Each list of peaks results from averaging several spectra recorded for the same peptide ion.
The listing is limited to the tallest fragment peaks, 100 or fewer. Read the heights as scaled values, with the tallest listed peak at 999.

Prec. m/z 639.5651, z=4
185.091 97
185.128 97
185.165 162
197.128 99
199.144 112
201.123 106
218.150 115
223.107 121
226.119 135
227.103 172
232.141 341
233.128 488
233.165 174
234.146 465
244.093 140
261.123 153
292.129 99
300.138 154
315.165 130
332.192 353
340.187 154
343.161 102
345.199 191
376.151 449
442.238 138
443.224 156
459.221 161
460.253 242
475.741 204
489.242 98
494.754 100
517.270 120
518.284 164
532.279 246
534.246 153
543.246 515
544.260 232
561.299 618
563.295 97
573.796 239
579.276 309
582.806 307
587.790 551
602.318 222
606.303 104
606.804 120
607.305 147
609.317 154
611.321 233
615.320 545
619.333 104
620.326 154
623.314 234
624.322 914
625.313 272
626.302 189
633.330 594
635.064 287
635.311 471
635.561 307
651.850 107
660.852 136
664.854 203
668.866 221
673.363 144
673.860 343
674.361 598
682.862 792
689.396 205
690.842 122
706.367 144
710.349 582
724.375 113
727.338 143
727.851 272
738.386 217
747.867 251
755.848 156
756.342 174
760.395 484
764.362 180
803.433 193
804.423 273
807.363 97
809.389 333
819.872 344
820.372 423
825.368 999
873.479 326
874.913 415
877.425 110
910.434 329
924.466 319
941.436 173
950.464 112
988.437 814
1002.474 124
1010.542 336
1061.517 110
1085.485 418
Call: NQRPELWHNYN(deam)GQIN(deam)KGESIR, 95%
Modifications: deamidation on N11 and deamidation on N15; Chemical formula: C110H167N35O36; Calculated monoisotopic mass: 2554.2313 Da; Protein: Sulfate adenylyltransferase subunit 2 (cysD, P21156); Position in protein: 162-182; Organism: Escherichia coli
Peaks accounted for:
345.199: y6(2+)
544.260: y5-NH3
561.299: y5
579.276: b9-H2O(2+)
607.305: b5-H2O
609.317: y11(2+)
625.313: b5
635.064: precursor-H2O(4+)
635.311: precursor-NH3(4+)
635.561: precursor-NH3(4+)+i
689.396: y6
690.842: y12(2+)
727.338: b11(2+)
738.386: b6
747.867: y13(2+)
755.848: b12(2+)
756.342: b12(2+)+i
804.423: y7
819.872: b13(2+)
820.372: b13(2+)+i
924.466: b7
1061.517: b8

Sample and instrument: Source organism: Escherichia coli. Fragmentation was done with HCD.